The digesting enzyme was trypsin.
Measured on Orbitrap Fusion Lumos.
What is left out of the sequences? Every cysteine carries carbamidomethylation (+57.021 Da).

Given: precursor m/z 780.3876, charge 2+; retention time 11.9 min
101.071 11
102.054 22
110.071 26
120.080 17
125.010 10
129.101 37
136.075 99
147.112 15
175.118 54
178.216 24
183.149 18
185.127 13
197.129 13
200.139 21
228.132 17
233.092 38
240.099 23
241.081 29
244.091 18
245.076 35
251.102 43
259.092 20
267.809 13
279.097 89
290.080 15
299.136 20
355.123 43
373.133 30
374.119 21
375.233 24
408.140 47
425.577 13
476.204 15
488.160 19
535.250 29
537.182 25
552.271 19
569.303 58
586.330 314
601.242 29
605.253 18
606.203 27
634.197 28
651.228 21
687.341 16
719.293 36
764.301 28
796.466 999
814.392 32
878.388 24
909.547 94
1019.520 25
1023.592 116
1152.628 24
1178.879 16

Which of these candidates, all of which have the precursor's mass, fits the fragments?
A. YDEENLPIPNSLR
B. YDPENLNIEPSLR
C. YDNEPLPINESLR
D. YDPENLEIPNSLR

Candidate A.

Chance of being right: 0.99
Interpreted peaks: 102.054 [imm E]; 136.075 [imm Y]; 175.118 [y1]; 200.139 [internal-NL-28]; 228.132 [internal-NL]; 241.081 [internal-EE-18]; 244.091 [internal-EN]; 245.076 [internal-DE]; 251.102 [a2]; 259.092 [internal-EE]; 279.097 [b2]; 299.136 [internal-PNS]; 355.123 [internal-EEN-18]; 373.133 [internal-EEN]; 374.119 [internal-DEE]; 375.233 [y3]; 408.140 [b3]; 488.160 [internal-DEEN]; 537.182 [b4]; 569.303 [y5-17]; 586.330 [y5]; 634.197 [b5-17]; 651.228 [b5]; 764.301 [b6]; 796.466 [y7]; 909.547 [y8]; 1023.592 [y9]; 1152.628 [y10]